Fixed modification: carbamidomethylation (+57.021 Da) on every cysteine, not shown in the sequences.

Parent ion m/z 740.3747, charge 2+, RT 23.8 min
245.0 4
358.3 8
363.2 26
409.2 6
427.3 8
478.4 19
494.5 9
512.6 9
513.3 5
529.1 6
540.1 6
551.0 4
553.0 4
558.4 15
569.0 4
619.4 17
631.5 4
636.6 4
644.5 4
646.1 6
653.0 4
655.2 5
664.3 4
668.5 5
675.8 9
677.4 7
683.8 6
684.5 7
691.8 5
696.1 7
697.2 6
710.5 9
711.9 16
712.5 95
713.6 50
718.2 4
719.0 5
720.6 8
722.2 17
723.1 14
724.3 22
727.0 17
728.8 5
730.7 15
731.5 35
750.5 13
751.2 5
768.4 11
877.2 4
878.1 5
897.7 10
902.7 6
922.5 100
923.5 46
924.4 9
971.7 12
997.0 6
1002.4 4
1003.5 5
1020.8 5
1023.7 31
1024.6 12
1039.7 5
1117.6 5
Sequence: IEDVTPIPHDSTR
P(correct): 0.99
Runners-up: n/a
PTMs: none
Chemical formula: C63H102N18O23
Monoisotopic mass: 1478.7365 Da
Precursor error: -1.1 ppm
Peak identities:
y3: 363.2
y4: 478.4
y6: 712.5
y8: 922.5
y9: 1023.7
y9 2+: 512.6
y11 2+: 619.4
b3: 358.3
b5: 558.4
b6: 655.2
b7: 768.4
b9: 1002.4
b10: 1117.6
b7-H2O: 750.5
prec-H2O 2+: 731.5
y6 iso1: 713.6
y8 iso1: 923.5
y9 iso1: 1024.6

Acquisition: Sample details: organism: Thraustochytrium sp; strain: ATCC 26185; material: cells; treatment: NaCl 0 g/L. enzyme=trypsin. Tandem mass spectra were obtained by CID. Low-resolution MS/MS; allow 0.5 m/z on fragment masses.